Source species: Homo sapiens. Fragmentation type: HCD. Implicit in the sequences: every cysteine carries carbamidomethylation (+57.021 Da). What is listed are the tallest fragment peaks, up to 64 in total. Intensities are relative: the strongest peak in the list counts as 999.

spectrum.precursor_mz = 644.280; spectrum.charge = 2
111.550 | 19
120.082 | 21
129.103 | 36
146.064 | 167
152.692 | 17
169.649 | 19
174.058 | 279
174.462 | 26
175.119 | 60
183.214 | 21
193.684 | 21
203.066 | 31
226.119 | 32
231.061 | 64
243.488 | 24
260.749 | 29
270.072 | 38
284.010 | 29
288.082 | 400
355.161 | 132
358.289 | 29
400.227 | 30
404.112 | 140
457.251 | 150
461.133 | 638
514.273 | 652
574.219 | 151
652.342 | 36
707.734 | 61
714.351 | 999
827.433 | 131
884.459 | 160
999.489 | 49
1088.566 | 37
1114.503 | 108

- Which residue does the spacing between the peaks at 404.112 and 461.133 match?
  Peak-to-peak difference 57.021; matches glycine (G), residue mass 57.021.

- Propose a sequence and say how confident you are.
  1. (ac)-MDDGLAEGGPQR 90%

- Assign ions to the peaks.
  175.12 is y1+, 400.23 is y3+, 457.25 is y4+, 514.27 is y5+, 714.35 is y7+, 827.43 is y8+, 884.46 is y9+, 999.49 is y10+, 1114.50 is y11+, 174.06 is b1+, 404.11 is b3+, 461.13 is b4+, 574.22 is b5+, 146.06 is a1+, 203.07 is int. DD-CO, 226.12 is int. PQ, 231.06 is int. DD, 288.08 is int. DDG

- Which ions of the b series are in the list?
  b1, b3, b4 and b5.

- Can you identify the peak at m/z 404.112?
  m/z 404.112 is identified as b3+, representing the first 3 residues (MDD), charge 1+.

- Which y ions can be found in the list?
  y1, y3, y4, y5, y7, y8, y9, y10 and y11.

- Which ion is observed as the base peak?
  You are looking at y7+ at m/z 714.351, which corresponds to the last 7 residues (AEGGPQR), charge 1+.